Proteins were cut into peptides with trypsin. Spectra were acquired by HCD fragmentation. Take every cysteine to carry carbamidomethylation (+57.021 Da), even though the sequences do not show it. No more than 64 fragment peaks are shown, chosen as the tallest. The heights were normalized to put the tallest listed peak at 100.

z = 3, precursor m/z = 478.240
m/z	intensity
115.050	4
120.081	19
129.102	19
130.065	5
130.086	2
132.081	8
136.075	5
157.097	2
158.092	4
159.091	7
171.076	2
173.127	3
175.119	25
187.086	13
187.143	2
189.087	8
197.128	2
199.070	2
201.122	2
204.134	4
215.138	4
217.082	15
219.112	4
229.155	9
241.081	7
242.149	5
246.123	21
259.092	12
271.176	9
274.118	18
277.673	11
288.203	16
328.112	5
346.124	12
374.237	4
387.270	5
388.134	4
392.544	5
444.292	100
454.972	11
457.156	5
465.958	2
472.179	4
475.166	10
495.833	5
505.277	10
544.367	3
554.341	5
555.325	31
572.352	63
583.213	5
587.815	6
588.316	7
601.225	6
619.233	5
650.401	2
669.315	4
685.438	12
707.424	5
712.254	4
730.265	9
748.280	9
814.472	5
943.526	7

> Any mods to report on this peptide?
No modifications to list.

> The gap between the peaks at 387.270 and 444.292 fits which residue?
Gap: 57.022 | Match: glycine (G) | Residue mass: 57.021

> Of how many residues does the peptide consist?
12 residues long.

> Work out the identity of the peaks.
y1 175.119; y2 288.203; y3 387.270; y4 444.292; y5 572.352; y6 685.438; y7 814.472; y8 943.526; b2 274.118; b5 619.233; b6 748.280; y1-NH3 158.092; y2-NH3 271.176; y5-NH3 555.325; b4-H2O 472.179; b5-H2O 601.225; b6-H2O 730.265; a2 246.123; int. GV-CO 129.102; int. GV 157.097; int. SE-CO 189.087; int. SE-H2O 199.070; int. SE 217.082; int. EE-H2O 241.081; int. LQ 242.149; int. EE 259.092; int. SEE-H2O 328.112; int. SEE 346.124; int. EEE 388.134; int. SEEE 475.166; Imm-W 159.091

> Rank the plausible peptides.
#1 SWSEEELQGVLR: 99%

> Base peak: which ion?
Ion: y4. m/z: 444.292. Corresponds to the last 4 residues (GVLR), charge 1+.

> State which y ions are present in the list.
y1, y2, y3, y4, y5, y6, y7 and y8.

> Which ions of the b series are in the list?
b2, b5 and b6.

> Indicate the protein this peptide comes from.
Dipeptidase 3 (DPEP3, Q9H4B8), residues 387 to 398.